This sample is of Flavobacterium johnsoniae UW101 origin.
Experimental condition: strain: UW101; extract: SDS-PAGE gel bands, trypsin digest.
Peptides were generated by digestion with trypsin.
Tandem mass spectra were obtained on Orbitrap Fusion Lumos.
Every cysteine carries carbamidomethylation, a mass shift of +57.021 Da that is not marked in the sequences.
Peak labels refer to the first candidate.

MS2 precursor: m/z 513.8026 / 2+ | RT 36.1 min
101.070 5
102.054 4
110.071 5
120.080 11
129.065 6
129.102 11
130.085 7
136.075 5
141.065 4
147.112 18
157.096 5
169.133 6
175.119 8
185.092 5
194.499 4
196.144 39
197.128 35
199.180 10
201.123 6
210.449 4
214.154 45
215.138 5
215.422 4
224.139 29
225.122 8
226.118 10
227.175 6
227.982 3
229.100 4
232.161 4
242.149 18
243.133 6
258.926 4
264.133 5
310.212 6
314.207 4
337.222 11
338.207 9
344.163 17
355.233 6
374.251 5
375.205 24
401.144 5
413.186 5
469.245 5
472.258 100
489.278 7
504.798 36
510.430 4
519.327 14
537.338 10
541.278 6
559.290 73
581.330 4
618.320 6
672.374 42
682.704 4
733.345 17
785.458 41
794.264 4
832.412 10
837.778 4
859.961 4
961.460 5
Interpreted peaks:
- 101.070: a1
- 129.102: y1-H2O
- 130.085: y1-NH3
- 147.112: y1
- 157.096: internal-SP-CO
- 185.092: internal-SP
- 199.180: internal-LI-CO
- 201.123: internal-IS
- 214.154: a2
- 224.139: b2-H2O
- 225.122: b2-NH3
- 227.175: internal-LI
- 229.100: internal-PM
- 242.149: b2
- 314.207: internal-IIS
- 337.222: b3-H2O
- 338.207: b3-NH3
- 355.233: b3
- 375.205: y3
- 413.186: internal-SPPM
- 472.258: y4
- 504.798: precursor-H2O++
- 537.338: b5-H2O
- 541.278: y5-H2O
- 559.290: y5
- 672.374: y6
- 785.458: y7
First choice: QLIISPPMK
Posterior probability: 99%
Other possibilities: none found
Modified residues: none; Elemental formula: C47H83N11O12S; Calculated mass: 1025.5943 Da; Precursor error: -3.6 ppm; Explained intensity: 65%; Bonds covered: 6 of 8; Protein: Hypothetical lipoprotein (Fjoh_0663, A5FM71); Measured neutral mass: 1025.591 Da; Residues whose order the peaks leave open: Q1-L2, P7-M8